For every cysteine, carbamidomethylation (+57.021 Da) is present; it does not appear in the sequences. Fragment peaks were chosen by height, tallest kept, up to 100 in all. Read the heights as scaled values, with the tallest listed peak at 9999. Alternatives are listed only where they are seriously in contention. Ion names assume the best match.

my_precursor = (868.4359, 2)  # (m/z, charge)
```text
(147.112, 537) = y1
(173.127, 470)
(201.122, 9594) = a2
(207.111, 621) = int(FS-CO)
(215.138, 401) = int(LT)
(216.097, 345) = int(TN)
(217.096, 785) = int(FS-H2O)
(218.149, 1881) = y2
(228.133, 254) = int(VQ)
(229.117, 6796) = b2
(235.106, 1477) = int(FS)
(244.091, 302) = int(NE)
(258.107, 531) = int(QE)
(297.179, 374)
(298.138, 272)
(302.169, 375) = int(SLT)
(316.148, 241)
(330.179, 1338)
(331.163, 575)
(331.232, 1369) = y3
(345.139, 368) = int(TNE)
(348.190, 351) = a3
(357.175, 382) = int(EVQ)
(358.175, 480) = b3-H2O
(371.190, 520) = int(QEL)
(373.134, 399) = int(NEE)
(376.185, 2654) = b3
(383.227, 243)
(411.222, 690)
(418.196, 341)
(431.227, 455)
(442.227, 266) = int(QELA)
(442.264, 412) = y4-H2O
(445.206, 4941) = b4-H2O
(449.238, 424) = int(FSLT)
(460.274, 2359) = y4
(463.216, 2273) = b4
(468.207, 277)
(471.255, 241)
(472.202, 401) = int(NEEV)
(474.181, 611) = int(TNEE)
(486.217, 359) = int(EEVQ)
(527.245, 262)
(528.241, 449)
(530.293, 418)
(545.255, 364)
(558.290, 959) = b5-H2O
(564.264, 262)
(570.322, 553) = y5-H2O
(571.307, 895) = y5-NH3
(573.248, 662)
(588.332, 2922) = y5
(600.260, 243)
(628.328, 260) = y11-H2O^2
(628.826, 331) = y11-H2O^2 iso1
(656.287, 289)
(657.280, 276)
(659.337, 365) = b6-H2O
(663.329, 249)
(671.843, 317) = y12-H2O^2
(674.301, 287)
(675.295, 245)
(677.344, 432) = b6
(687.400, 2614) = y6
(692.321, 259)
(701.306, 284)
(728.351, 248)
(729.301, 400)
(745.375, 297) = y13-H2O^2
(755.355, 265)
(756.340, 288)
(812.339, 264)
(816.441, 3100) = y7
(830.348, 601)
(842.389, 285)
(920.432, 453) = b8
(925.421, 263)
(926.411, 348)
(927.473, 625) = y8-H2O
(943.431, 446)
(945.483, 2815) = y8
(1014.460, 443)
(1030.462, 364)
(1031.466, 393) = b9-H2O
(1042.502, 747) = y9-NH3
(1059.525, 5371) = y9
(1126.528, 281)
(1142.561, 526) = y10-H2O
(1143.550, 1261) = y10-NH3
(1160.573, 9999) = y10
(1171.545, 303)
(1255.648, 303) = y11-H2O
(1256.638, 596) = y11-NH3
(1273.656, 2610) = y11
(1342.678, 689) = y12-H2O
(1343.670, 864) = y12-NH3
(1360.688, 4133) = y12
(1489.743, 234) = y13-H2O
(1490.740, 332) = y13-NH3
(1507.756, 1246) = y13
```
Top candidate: DIFSLTNEEVQELAK (99%)
Modifications: none
Elemental formula: C76H122N18O28
Precursor error: -6.0 ppm
Explained intensity: 86%
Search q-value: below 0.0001

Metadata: Peptides were generated by digestion with trypsin. Acquisition: HCD on Orbitrap Fusion Lumos.